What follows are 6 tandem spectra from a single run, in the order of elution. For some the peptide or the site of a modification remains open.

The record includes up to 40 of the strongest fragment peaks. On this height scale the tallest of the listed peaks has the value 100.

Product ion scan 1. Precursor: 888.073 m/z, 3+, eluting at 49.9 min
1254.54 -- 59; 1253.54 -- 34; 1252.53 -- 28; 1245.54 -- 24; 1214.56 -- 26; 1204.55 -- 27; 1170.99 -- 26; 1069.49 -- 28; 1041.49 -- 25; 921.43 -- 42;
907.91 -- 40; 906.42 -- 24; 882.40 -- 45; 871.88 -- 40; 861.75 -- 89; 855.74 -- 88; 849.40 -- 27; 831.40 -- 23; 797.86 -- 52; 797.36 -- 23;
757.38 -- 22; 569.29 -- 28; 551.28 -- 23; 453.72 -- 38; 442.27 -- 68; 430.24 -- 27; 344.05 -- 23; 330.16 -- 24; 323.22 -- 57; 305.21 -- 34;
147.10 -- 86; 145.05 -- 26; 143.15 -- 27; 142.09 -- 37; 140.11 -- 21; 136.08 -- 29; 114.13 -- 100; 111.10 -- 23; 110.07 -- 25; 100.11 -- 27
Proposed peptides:
#1 [TMTpro]-SNHY[Phospho]DPEEDEEYYRK[TMTpro] [30%]
#2 [TMTpro]-SNHYDPEEDEEYY[Phospho]RK[TMTpro] [15%]
#3 [TMTpro]-SNHYDPEEDEEY[Phospho]YRK[TMTpro] [15%]
Precursor neutral mass: 2661.197 Da
Fragment matches under the best match: 110.07 [immonium H], 136.08 [immonium Y], 305.21 [whole tag], 831.40 [y10++], 882.40 [p-NH3+++]

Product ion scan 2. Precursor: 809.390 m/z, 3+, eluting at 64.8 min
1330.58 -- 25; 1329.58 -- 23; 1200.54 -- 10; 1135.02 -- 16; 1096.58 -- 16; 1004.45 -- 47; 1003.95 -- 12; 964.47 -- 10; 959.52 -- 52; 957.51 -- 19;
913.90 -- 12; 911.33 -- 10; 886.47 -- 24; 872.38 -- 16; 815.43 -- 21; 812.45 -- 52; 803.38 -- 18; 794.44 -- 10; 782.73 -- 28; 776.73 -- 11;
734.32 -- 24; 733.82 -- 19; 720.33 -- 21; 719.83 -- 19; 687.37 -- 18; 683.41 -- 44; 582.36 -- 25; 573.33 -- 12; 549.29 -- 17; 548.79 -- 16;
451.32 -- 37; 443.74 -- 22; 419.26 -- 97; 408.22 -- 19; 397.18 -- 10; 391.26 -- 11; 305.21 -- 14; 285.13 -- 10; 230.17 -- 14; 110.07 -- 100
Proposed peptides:
#1 [TMTpro]-NPGNQAAY[Phospho]EHFETMK[TMTpro] at M+1 [90%]
Precursor neutral mass: 2425.148 Da (M+1 peak)
Fragment matches: 110.07 [immonium H], 285.13 [int. HF], 305.21 [whole tag], 391.26 [a1], 397.18 [int. PGNQ], 419.26 [b1], 451.32 [y1], 548.79 [y6++], 549.29 [y6++ isotope], 573.33 [b3], 582.36 [y2], 683.41 [y3], 687.37 [b4], 733.82 [b10++], 734.32 [b10++ isotope], 794.44 [y4-H2O], 803.38 [p-NH3+++], 812.45 [y4], 815.43 [b5], 886.47 [b6], 957.51 [b7], 959.52 [y5], 1003.95 [y14++], 1004.45 [y14++ isotope], 1096.58 [y6], 1200.54 [b8], 1329.58 [b9], 1330.58 [b9 isotope]

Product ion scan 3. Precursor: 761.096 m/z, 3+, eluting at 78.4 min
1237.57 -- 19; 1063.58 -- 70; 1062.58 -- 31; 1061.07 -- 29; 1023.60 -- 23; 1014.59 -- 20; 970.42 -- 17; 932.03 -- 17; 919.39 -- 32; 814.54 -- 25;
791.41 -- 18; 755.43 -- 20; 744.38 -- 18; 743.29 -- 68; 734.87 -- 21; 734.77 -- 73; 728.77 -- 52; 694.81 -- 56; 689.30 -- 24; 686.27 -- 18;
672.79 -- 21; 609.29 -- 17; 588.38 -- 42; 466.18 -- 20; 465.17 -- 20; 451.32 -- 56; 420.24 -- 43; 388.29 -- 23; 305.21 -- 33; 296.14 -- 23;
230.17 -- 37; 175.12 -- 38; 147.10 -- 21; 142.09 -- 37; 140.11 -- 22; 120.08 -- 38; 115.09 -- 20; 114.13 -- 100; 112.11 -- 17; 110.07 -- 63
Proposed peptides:
#1 [TMTpro]-DSGLY[Phospho]K[TMTpro]DLLHK[TMTpro] [85%]
Precursor neutral mass: 2280.266 Da
Fragment matches: 110.07 [immonium H], 305.21 [whole tag], 420.24 [b1], 451.32 [y1], 588.38 [y2], 755.43 [p-NH3+++], 814.54 [y4]

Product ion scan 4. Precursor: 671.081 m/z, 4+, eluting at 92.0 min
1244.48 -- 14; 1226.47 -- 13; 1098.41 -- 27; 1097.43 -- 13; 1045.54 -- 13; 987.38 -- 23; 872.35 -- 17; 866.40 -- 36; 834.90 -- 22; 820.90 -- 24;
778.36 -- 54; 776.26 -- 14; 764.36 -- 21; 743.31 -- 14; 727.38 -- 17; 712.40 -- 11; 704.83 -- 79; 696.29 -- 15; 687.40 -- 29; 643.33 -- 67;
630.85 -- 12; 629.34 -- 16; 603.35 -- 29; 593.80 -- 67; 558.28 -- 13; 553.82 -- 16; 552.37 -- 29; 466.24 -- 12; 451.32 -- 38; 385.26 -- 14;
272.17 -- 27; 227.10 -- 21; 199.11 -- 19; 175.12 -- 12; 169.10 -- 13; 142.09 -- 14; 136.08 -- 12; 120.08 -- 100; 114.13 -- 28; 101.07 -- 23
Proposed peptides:
#1 [TMTpro]-QRPY[Phospho]SVAVPAFSQGLDDYGAR [90%]
Precursor neutral mass: 2680.295 Da
Fragment matches: 101.07 [immonium Q], 120.08 [immonium F], 136.08 [immonium Y], 175.12 [y1], 466.24 [y4], 558.28 [b6++], 593.80 [b7++], 643.33 [b8++], 696.29 [y6], 727.38 [b10++], 866.40 [y8]

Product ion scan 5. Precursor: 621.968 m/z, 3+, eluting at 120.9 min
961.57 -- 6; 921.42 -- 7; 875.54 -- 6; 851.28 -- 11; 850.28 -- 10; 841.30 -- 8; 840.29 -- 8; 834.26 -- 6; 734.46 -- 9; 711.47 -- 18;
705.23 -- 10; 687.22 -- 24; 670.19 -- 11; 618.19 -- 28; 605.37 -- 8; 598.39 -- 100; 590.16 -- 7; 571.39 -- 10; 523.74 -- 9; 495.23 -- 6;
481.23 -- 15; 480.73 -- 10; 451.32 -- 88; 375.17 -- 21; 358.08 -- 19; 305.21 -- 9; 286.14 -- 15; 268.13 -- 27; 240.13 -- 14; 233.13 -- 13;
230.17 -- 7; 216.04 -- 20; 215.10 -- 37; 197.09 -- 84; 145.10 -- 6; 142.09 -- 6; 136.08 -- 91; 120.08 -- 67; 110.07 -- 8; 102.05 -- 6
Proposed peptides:
#1 [Acetyl]-ATAPY[Phospho]NYSYIFK[TMTpro] [45%]
#2 [Acetyl]-ATAPYNY[Phospho]SYIFK[TMTpro] [45%]
#3 [Acetyl]-ATAPYNYSY[Phospho]IFK[TMTpro] [5%]
Precursor neutral mass: 1862.882 Da
Fragment matches under the best match: 120.08 [immonium F], 136.08 [immonium Y], 197.09 [b2-H2O], 215.10 [b2], 216.04 [immonium Y(ph)], 268.13 [b3-H2O], 286.14 [b3], 305.21 [whole tag], 358.08 [int. Y[Phospho]N], 451.32 [y1], 598.39 [y2], 618.19 [int. PY[Phospho]NY], 705.23 [int. PY[Phospho]NYS], 711.47 [y3], 961.57 [y5]

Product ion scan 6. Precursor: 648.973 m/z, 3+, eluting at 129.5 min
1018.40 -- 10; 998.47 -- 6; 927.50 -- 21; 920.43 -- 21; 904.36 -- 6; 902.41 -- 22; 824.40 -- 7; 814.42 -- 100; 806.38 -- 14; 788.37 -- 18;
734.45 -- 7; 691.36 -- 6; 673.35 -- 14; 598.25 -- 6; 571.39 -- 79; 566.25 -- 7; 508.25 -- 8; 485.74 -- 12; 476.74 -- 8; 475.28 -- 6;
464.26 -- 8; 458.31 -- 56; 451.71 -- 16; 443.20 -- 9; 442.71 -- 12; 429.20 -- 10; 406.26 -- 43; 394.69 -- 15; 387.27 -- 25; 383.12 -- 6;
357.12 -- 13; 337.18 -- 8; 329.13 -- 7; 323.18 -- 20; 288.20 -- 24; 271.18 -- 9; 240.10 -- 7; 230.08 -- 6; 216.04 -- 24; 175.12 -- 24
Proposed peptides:
#1 [TMTpro]-TS[Phospho]SEDNLY[Phospho]LAVLR [50%]
#2 [TMTpro]-TSS[Phospho]EDNLY[Phospho]LAVLR [45%]
Precursor neutral mass: 1943.897 Da
Fragment matches under the best match: 175.12 [y1], 216.04 [immonium Y(ph)], 230.08 [int. DN], 271.18 [y2-NH3], 288.20 [y2], 329.13 [int. LY[Phospho]-CO], 357.12 [int. LY[Phospho]], 387.27 [y3], 406.26 [b1], 458.31 [y4], 464.26 [y7++], 475.28 [b2-H3PO4], 571.39 [y5], 691.36 [b4-H3PO4], 806.38 [b5-H3PO4], 814.42 [y6], 904.36 [b5], 920.43 [b6-H3PO4], 927.50 [y7], 1018.40 [b6]

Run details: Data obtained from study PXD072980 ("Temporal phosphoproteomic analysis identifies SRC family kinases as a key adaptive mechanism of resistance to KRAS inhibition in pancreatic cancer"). Taxon: Homo sapiens. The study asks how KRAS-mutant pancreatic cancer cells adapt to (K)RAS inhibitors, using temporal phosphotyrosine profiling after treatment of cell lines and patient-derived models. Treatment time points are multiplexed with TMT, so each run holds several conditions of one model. Conditions of this sample: strain: Panc 04.03; material: pancreatic cancer cells. Proteolysis was carried out with trypsin. Instrument: Orbitrap Exploris 480 (fragmentation by HCD).